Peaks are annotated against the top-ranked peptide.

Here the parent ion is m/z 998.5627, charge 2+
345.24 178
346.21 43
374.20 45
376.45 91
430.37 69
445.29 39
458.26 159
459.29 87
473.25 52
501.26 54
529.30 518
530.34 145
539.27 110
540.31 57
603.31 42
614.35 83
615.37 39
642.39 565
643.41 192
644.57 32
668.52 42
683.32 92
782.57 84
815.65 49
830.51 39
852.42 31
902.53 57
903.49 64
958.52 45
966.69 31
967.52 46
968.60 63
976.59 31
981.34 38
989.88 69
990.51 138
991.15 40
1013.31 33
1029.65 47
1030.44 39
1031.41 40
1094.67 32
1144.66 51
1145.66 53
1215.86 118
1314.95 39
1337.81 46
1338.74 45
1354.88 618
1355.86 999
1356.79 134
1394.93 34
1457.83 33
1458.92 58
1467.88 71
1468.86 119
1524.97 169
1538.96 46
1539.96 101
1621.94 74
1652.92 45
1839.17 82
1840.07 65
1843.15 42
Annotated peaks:
mz,ion
376.45,y1 +K[TMT6plex]
539.27,y2 +Y
668.52,y3 +E
815.65,y4 +F
902.53,y5 +S
1144.66,y7 +NQ
1354.88,y9 +PL
1467.88,y10 +L
1538.96,y11 +A
345.24,b1 +[TMT6plex]-D
458.26,b2 +I
529.30,b3 +A
642.39,b4 +L
852.42,b6 +PL
966.69,b7 +N
1094.67,b8 +Q
1457.83,b11 +SFE
430.37,a2
501.26,a3
614.35,a4
990.51,p-NH3++
530.34,b3 isotope
643.41,b4 isotope
Proposed peptide: [TMT6plex]-DIALPLNQSFEYK[TMT6plex] 0.99
Formula: C87[13C]8H148N18[15N]2O26
Calculated mass: 1995.1083 Da
Mass error: +1.3 ppm
Organism: Paratrimastix pyriformis
Measured neutral mass: 1995.111 Da
Stretches of unproven order: P5-L6

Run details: The sample was obtained from Paratrimastix pyriformis. The sample: material: cells; tmt channels: differential centrifugation subcellular fractions (LOPIT). Proteins were digested with trypsin. Mass spectrometer Orbitrap Fusion, fragmentation CID. Expect fragment mass errors of up to 0.5 m/z.